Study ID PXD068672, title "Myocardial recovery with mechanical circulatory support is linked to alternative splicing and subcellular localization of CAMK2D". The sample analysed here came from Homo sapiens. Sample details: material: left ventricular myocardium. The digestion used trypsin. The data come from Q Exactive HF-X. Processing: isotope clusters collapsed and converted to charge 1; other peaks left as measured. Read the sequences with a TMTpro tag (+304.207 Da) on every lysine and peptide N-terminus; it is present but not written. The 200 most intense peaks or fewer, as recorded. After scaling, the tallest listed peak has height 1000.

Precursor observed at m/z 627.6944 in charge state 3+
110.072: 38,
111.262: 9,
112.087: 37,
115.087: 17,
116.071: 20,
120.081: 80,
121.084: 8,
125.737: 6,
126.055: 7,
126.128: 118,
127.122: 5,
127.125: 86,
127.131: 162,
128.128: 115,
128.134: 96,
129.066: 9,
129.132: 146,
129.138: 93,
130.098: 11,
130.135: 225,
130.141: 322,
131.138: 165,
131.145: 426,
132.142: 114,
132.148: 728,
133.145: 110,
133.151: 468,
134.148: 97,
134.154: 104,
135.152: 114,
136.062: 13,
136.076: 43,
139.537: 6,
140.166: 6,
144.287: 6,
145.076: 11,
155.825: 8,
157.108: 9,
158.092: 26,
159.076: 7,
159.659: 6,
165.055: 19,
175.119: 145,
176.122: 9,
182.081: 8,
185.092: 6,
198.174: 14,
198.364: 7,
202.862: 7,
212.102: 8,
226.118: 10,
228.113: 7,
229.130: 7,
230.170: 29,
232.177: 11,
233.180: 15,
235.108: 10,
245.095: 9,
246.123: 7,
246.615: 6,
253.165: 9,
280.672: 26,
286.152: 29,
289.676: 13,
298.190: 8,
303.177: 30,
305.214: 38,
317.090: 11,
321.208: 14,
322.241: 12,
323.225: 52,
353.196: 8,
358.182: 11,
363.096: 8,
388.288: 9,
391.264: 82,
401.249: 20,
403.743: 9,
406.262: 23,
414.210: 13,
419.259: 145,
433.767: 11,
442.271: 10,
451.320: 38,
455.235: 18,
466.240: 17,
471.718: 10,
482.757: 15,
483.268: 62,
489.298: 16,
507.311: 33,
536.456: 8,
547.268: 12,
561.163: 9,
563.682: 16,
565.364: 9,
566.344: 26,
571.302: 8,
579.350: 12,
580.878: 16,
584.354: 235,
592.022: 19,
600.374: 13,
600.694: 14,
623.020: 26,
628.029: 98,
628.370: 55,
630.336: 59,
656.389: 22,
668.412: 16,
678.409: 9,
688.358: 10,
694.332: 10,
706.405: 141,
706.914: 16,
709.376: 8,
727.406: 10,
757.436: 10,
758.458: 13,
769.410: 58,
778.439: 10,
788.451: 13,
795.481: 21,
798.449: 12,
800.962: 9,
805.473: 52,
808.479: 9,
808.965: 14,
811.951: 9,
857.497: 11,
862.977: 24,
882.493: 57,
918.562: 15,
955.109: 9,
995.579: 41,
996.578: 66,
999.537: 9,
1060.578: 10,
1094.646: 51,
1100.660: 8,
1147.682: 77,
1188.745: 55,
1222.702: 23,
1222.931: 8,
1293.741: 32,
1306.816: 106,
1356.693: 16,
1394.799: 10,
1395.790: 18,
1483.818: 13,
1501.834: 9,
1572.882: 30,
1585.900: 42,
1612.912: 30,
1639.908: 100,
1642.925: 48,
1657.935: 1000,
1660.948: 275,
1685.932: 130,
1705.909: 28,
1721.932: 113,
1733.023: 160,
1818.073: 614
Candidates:
1. TTAQVLIRFPM[Oxidation]QR (90%)
Modifications: oxidation on M11
Molecular formula: C77[13C]7H142N22[15N]2O22S
Monoisotopic mass: 1880.0627 Da
Mass error: -0.7 ppm
Intensity explained: 48%
Taxon: Homo sapiens
Neutral mass: 1880.061 Da
Order not shown by the fragments: A3-Q4, I7-R8, P10-M11
Interpreted peaks:
112.087 → immonium R-NH3
120.081 → immonium F
121.084 → immonium F 13C
126.128 → reporter
127.122 → reporter
127.125 → reporter
127.131 → reporter
128.128 → reporter
128.134 → reporter
129.132 → reporter
129.138 → reporter
130.135 → reporter
130.141 → reporter
131.138 → reporter
131.145 → reporter
132.142 → reporter
132.148 → reporter
133.145 → reporter
133.151 → reporter
134.148 → reporter
134.154 → reporter
135.152 → reporter
157.108 → y1-H2O+
158.092 → y1-NH3+
175.119 → y1+
176.122 → y1+ 13C
286.152 → y2-NH3+
303.177 → y2+
305.214 → whole tag
406.262 → b1+
483.268 → y4-CH4SO+
489.298 → b2-H2O+
507.311 → b2+
547.268 → y4+
630.336 → y5-CH4SO+
678.409 → a4+
694.332 → y5+
706.405 → b4+
788.451 → b5-NH3+
805.473 → b5+
918.562 → b6+